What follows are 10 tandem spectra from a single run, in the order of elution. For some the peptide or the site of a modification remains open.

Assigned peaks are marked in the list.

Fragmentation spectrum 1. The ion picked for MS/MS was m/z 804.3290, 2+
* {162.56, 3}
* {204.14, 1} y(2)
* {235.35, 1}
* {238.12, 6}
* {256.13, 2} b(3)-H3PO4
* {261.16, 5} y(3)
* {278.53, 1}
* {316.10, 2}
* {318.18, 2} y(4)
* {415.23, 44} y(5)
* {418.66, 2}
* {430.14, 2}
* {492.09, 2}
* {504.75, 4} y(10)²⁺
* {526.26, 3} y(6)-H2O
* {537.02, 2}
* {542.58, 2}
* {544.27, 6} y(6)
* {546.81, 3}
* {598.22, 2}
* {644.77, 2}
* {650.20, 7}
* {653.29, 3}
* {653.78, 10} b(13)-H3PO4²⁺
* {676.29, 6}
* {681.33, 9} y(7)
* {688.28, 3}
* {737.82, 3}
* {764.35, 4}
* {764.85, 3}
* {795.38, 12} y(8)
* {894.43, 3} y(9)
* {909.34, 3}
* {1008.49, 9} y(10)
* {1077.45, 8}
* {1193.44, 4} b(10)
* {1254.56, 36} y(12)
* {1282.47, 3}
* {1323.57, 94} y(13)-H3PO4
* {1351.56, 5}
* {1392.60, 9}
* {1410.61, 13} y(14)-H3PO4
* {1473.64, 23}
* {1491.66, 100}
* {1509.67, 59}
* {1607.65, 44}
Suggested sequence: VSS(+79.97)MDNVNHEPGGGK
Confidence in the match: favoured
Not ruled out: VS(+79.97)SMDNVNHEPGGGK, outside chance

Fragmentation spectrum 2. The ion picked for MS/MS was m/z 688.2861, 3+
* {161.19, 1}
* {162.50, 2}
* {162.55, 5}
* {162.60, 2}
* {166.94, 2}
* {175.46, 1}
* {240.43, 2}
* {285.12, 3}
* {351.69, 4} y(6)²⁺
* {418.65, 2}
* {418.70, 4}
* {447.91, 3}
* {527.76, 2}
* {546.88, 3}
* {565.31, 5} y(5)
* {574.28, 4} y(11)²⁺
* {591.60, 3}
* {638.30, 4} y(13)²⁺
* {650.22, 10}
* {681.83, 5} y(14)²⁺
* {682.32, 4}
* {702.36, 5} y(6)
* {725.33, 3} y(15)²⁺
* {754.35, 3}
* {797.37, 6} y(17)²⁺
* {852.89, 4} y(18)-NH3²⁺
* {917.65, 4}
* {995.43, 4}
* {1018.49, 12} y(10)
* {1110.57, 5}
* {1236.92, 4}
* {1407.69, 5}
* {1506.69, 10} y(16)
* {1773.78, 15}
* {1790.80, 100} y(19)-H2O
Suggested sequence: S(+79.97)SSQSGSSGAETSGAHATAFR
Confidence in the match: outside chance
Not ruled out: SS(+79.97)SQSGSSGAETSGAHATAFR, outside chance; SSS(+79.97)QSGSSGAETSGAHATAFR, outside chance

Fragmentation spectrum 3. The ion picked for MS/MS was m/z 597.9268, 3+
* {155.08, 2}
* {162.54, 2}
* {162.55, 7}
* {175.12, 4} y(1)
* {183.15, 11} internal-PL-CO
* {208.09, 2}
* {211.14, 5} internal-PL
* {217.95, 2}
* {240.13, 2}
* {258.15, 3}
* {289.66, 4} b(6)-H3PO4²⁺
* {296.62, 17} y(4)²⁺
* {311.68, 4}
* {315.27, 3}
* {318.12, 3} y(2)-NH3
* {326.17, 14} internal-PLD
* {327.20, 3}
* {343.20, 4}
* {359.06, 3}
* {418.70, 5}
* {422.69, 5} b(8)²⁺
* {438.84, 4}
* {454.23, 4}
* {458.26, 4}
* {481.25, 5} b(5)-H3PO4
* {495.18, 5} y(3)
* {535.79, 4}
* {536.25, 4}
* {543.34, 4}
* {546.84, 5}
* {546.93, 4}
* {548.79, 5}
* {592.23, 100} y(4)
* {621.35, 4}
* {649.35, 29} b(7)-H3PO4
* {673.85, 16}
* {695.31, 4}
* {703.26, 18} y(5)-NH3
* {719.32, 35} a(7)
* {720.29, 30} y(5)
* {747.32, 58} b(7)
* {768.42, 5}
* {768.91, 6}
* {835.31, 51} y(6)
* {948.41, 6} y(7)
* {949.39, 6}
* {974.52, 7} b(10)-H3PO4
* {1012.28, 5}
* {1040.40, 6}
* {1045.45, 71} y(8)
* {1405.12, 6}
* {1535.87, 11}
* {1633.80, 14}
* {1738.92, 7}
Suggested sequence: S(+79.97)PARSPAPLDQPC(+57.02)C(+57.02)R
Confidence in the match: uncertain
Not ruled out: SPARS(+79.97)PAPLDQPC(+57.02)C(+57.02)R, uncertain

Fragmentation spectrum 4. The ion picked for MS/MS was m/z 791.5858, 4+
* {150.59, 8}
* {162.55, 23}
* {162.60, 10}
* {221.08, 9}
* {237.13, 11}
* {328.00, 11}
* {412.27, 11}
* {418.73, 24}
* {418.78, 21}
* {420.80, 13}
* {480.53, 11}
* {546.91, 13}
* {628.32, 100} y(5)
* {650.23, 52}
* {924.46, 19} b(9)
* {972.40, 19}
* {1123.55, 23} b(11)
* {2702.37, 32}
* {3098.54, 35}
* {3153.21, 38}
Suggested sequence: LGLAVM(+15.99)HGEAQC(+57.02)SESDMADGRHS(+79.97)PPC(+57.02)VR
Confidence in the match: outside chance
Not ruled out: LGLAVM(+15.99)HGEAQC(+57.02)SES(+79.97)DMADGRHSPPC(+57.02)VR, outside chance; LGLAVM(+15.99)HGEAQC(+57.02)S(+79.97)ESDMADGRHSPPC(+57.02)VR, outside chance

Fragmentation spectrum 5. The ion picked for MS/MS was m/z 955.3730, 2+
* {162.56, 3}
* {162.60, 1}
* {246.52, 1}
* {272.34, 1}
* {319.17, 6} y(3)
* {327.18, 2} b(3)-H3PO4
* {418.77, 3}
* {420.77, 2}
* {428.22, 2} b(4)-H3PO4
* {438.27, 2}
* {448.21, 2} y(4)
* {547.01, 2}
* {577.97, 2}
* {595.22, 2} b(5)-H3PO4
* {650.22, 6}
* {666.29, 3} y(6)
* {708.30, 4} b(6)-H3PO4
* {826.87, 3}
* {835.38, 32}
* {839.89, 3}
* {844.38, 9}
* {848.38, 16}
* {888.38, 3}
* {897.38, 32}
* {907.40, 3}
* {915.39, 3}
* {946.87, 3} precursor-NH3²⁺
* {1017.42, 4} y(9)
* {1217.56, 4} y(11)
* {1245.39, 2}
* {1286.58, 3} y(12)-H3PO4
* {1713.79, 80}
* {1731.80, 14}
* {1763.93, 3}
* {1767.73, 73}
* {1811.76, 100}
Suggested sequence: S(+79.97)RTTS(+79.97)LSSTYSMEGSR
Confidence in the match: uncertain
Not ruled out: SRT(+79.97)TS(+79.97)LSSTYSMEGSR, outside chance; SRTT(+79.97)S(+79.97)LSSTYSMEGSR, outside chance

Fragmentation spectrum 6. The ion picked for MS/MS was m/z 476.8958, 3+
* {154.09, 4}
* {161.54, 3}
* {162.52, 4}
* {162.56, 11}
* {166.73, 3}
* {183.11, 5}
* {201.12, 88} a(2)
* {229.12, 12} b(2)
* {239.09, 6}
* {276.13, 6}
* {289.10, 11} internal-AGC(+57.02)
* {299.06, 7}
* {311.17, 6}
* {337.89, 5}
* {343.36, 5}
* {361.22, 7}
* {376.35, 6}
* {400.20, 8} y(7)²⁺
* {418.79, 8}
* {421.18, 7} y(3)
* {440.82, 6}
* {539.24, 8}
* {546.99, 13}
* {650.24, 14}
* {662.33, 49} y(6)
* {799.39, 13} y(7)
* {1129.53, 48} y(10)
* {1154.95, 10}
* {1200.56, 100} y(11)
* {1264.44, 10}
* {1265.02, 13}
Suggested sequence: DLAGC(+57.02)IHGLANC(+57.02)K
Confidence in the match: probable
Not ruled out: n/a
Molecular formula: C58H97N19O19S2
Calculated monoisotopic mass: 1427.6650 Da
Explained intensity: 68%

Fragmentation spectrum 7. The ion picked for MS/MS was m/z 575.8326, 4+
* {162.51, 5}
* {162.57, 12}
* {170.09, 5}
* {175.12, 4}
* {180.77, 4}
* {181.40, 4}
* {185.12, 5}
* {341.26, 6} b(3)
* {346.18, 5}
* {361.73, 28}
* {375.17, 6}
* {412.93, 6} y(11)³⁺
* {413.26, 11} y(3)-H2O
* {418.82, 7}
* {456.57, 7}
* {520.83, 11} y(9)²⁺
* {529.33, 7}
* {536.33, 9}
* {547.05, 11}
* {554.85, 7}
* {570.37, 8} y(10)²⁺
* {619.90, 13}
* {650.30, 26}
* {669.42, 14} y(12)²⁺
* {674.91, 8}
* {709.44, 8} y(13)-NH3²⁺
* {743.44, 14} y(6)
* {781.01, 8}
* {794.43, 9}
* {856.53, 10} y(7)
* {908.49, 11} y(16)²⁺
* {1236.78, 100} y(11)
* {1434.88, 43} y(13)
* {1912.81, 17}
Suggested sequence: LKVGSTS(+79.97)LPTPVALISKPQRK
Confidence in the match: uncertain
Not ruled out: LKVGS(+79.97)TSLPTPVALISKPQRK, outside chance; LKVGST(+79.97)SLPTPVALISKPQRK, outside chance

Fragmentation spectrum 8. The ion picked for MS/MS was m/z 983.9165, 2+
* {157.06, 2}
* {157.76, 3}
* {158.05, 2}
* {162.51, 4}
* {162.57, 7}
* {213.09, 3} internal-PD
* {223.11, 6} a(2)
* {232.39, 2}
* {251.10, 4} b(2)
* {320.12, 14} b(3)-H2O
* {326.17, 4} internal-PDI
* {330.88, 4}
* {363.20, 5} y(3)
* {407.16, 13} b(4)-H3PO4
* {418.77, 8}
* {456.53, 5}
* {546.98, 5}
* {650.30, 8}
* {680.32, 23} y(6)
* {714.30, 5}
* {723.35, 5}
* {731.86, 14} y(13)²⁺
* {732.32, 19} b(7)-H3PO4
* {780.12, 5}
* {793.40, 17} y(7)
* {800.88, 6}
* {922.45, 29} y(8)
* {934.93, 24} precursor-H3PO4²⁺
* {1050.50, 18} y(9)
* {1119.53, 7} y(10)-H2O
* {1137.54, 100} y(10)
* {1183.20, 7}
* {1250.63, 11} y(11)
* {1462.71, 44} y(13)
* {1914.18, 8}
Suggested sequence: SYSS(+79.97)PDISQELSTETSR
Confidence in the match: favoured
Not ruled out: SYS(+79.97)SPDISQELSTETSR, outside chance

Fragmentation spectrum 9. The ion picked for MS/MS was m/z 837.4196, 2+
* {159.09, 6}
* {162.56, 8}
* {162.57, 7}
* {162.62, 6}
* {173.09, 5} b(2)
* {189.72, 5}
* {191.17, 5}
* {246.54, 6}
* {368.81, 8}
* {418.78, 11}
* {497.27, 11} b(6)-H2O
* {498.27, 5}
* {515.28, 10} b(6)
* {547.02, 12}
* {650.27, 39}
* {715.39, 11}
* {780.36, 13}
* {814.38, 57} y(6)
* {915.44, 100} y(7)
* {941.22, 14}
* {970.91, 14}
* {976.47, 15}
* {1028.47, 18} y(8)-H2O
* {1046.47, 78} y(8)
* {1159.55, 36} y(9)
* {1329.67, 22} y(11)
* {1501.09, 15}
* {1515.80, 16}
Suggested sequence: TAATGLLMTPY(+79.97)VVTR
Confidence in the match: probable
Not ruled out: n/a
Molecular formula: C71H121N18O24PS
Calculated monoisotopic mass: 1672.8259 Da
Explained intensity: 61%

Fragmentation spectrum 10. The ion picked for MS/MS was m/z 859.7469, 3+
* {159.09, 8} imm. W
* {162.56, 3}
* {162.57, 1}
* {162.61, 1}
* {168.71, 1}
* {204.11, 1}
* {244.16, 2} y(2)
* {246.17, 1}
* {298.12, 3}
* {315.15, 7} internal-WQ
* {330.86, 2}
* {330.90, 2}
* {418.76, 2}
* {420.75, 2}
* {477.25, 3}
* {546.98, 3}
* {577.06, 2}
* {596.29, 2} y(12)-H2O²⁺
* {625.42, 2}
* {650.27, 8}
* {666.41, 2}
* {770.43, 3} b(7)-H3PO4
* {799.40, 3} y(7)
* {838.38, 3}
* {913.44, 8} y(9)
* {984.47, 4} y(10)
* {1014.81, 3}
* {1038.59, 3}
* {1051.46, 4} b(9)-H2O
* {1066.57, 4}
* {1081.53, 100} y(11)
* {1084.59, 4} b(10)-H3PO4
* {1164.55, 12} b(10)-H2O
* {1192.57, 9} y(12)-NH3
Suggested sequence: RFGNLS(+79.97)INSIWQPAGGPQNSEPK
Confidence in the match: favoured
Not ruled out: RFGNLSINS(+79.97)IWQPAGGPQNSEPK, outside chance

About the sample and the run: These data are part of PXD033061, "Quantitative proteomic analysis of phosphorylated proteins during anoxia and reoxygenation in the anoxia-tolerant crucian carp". Biological source: Carassius carassius. Brain tissue lysed, acetone-precipitated, reduced, alkylated and trypsin-digested; phosphopeptides enriched on TiO2; nano-LC C18 50 cm, 180 min gradient; Q Exactive data-dependent top-10 HCD, label-free quantitation. The proteins were cleaved with trypsin. Measured on Q Exactive.